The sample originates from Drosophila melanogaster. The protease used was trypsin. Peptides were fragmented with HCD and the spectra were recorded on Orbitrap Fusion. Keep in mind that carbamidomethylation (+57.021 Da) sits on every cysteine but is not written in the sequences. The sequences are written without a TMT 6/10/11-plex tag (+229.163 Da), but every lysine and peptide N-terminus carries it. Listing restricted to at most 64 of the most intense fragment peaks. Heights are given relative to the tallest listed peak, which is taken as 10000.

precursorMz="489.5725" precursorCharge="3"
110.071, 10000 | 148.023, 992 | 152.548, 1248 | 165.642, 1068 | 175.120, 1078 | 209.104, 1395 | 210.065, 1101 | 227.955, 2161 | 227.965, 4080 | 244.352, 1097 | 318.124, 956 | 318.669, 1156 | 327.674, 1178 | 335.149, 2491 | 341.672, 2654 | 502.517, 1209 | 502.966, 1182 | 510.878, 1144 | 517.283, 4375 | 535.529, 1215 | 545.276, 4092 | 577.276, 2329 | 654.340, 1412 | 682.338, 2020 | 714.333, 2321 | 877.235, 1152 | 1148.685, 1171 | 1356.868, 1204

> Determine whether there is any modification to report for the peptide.
No modifications to list.

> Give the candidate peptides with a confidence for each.
  EGEHAHLECR (confidence 0.99)

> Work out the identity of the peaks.
110.071 -> H immonium, 175.120 -> y1, 209.104 -> int HA, 318.124 -> y2-NH3, 335.149 -> y2, 341.672 -> b4++, 517.283 -> a3, 545.276 -> b3, 577.276 -> y4, 654.340 -> a4, 682.338 -> b4, 714.333 -> y5

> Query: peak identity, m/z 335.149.
The peak at m/z 335.149 is assigned to y2, which represents the last 2 residues (CR), charge 1+.

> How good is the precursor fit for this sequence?
The theoretical value, m/z 489.5718, yields a relative error of +1.5 ppm.

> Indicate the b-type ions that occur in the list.
b3 and b4.